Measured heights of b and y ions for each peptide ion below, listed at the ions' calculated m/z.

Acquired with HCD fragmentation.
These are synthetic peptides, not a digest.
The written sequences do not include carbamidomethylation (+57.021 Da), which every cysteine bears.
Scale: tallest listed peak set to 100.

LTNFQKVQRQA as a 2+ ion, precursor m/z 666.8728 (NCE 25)
215.139 | 19 <b2>
218.114 | 12 <y2>
329.182 | 24 <b3>
374.215 | 26 <y3>
476.250 | 13 <b4>
502.273 | 37 <y4>
502.785 | 7 <y8²⁺>
558.320 | 14 <b9²⁺>
559.807 | 100 <y9²⁺>
601.342 | 47 <y5>
604.309 | 14 <b5>
622.349 | 50 <b10²⁺>
729.437 | 36 <y6>
831.472 | 19 <b7>
857.495 | 33 <y7>
959.531 | 9 <b8>
1004.564 | 22 <y8>
1118.607 | 22 <y9>

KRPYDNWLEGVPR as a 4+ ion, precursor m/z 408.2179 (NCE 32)
136.589 | 4 <y2²⁺>
175.119 | 38 <y1>
272.172 | 79 <y2>
285.203 | 7 <b2>
371.240 | 5 <y3>
387.698 | 10 <b6²⁺>
428.262 | 98 <y4>
480.738 | 19 <b7²⁺>
537.280 | 5 <b8²⁺>
545.319 | 3 <b4>
557.304 | 100 <y5>
660.346 | 11 <b5>
670.388 | 5 <y6>
774.389 | 24 <b6>
960.469 | 9 <b7>

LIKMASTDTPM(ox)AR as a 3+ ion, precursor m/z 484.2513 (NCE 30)
175.119 | 6 <y1>
227.175 | 13 <b2>
245.626 | 53 <y4²⁺>
246.156 | 6 <y2>
296.150 | 9 <y5²⁺>
355.270 | 2 <b3>
373.217 | 1 <b7²⁺>
393.191 | 11 <y3>
430.731 | 4 <b8²⁺>
481.255 | 3 <b9²⁺>
486.311 | 6 <b4>
490.244 | 100 <y4>
557.348 | 7 <b5>
591.292 | 23 <y5>
612.789 | 13 <y11²⁺>
644.380 | 5 <b6>
669.331 | 3 <y12²⁺>
706.319 | 13 <y6>
745.428 | 2 <b7>
807.367 | 2 <y7>
860.455 | 10 <b8>
894.399 | 1 <y8>
965.436 | 2 <y9>
1096.476 | 2 <y10>

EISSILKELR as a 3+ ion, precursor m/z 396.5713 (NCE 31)
175.119 | 8 <y1>
243.134 | 1 <b2>
273.174 | 6 <y4²⁺>
288.203 | 23 <y2>
329.716 | 19 <y5²⁺>
386.258 | 21 <y6²⁺>
417.246 | 27 <y3>
429.774 | 34 <y7²⁺>
473.290 | 100 <y8²⁺>
529.832 | 2 <y9²⁺>
545.341 | 56 <y4>
658.425 | 62 <y5>
771.509 | 12 <y6>
858.541 | 4 <y7>

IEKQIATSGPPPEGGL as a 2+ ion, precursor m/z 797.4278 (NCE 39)
132.102 | 16 <y1>
189.123 | 12 <y2>
243.134 | 13 <b2>
246.145 | 4 <y3>
371.229 | 7 <b3>
375.187 | 4 <y4>
472.240 | 39 <y5>
499.287 | 33 <b4>
569.293 | 100 <y6>
612.372 | 7 <b5>
666.346 | 39 <y7>
683.409 | 3 <b6>
723.367 | 7 <y8>
784.456 | 2 <b7>
928.510 | 4 <b9>
1025.563 | 1 <b10>

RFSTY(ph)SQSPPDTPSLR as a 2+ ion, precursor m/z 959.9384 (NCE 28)
175.119 | 15 <y1>
288.203 | 2 <y2>
304.177 | 20 <b2>
391.209 | 5 <b3>
472.288 | 16 <y4>
492.257 | 1 <b4>
573.336 | 100 <y5>
735.286 | 2 <b5>
785.415 | 4 <y7>
882.468 | 30 <y8>
950.377 | 6 <b7>
969.500 | 7 <y9>
1037.409 | 14 <b8>
1184.591 | 2 <y11>
1346.541 | 51 <b11>
1447.589 | 4 <b12>
1528.668 | 4 <y13>
1615.700 | 6 <y14>

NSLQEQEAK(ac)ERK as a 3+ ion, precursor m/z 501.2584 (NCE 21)
202.082 | 22 <b2>
303.214 | 2 <y2>
315.166 | 9 <b3>
337.203 | 2 <y5²⁺>
401.725 | 1 <y6²⁺>
443.225 | 1 <b4>
465.754 | 5 <y7²⁺>
530.275 | 24 <y8²⁺>
594.304 | 80 <y9²⁺>
650.846 | 100 <y10²⁺>
694.362 | 34 <y11²⁺>

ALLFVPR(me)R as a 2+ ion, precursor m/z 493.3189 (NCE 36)
175.119 | 57 <y1>
185.128 | 100 <b2>
271.182 | 9 <y4²⁺>
298.213 | 55 <b3>
344.716 | 18 <y5²⁺>
401.258 | 59 <y6²⁺>
442.288 | 44 <y3>
445.281 | 11 <b4>
457.800 | 27 <y7²⁺>
541.357 | 18 <y4>
544.349 | 2 <b5>
688.425 | 35 <y5>
801.509 | 18 <y6>
811.519 | 5 <b7>

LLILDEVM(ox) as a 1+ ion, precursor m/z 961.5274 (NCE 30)
166.053 | 35 <y1>
227.175 | 100 <b2>
265.122 | 51 <y2>
340.259 | 59 <b3>
394.164 | 4 <y3>
453.344 | 6 <b4>
509.191 | 13 <y4>
568.370 | 13 <b5>
622.275 | 12 <y5>
697.413 | 14 <b6>
796.482 | 5 <b7>

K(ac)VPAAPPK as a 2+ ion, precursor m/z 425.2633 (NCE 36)
147.113 | 5 <y1>
244.166 | 28 <y2>
270.181 | 5 <b2>
290.676 | 6 <y6²⁺>
341.218 | 100 <y3>
412.255 | 13 <y4>
483.293 | 4 <y5>
580.345 | 21 <y6>

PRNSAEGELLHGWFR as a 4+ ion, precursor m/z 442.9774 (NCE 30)
175.119 | 17 <y1>
184.606 | 5 <b3²⁺>
228.122 | 56 <b4²⁺>
254.161 | 15 <b2>
254.637 | 9 <y3²⁺>
263.640 | 12 <b5²⁺>
322.187 | 9 <y2>
328.162 | 10 <b6²⁺>
351.677 | 68 <y5²⁺>
356.672 | 4 <b7²⁺>
368.204 | 19 <b3>
408.219 | 27 <y6²⁺>
421.194 | 3 <b8²⁺>
455.236 | 61 <b4>
464.761 | 25 <y7²⁺>
508.267 | 14 <y3>
526.273 | 54 <b5>
529.283 | 10 <y8²⁺>
557.793 | 54 <y9²⁺>
557.950 | 5 <y14³⁺>
565.288 | 100 <y4>
622.315 | 28 <y10²⁺>
655.316 | 8 <b6>
657.833 | 1 <y11²⁺>
702.347 | 87 <y5>
712.337 | 5 <b7>
758.371 | 1 <y13²⁺>
815.431 | 27 <y6>
841.380 | 7 <b8>
928.515 | 7 <y7>
954.464 | 2 <b9>

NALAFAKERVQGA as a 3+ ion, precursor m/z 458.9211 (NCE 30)
147.076 | 9 <y2>
186.087 | 16 <b2>
275.135 | 2 <y3>
299.171 | 6 <b3>
394.225 | 8 <y7²⁺>
429.743 | 22 <y8²⁺>
503.277 | 43 <y9²⁺>
538.796 | 100 <y10²⁺>
550.814 | 1 <b10²⁺>
595.338 | 49 <y11²⁺>
630.857 | 19 <y12²⁺>
659.347 | 22 <y6>
787.442 | 16 <y7>
858.479 | 20 <y8>
1005.548 | 6 <y9>
1076.585 | 2 <y10>

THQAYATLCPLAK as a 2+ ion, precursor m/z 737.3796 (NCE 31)
147.113 | 13 <y1>
218.150 | 13 <y2>
239.114 | 100 <b2>
367.172 | 41 <b3>
428.287 | 38 <y4>
438.210 | 17 <b4>
588.317 | 15 <y5>
601.273 | 11 <b5>
672.310 | 7 <b6>
686.856 | 14 <y12²⁺>
701.401 | 4 <y6>
773.358 | 3 <b7>
802.449 | 13 <y7>
873.486 | 19 <y8>
886.442 | 5 <b8>
1036.550 | 22 <y9>
1046.472 | 12 <b9>
1107.587 | 39 <y10>
1235.645 | 35 <y11>
1327.646 | 6 <b12>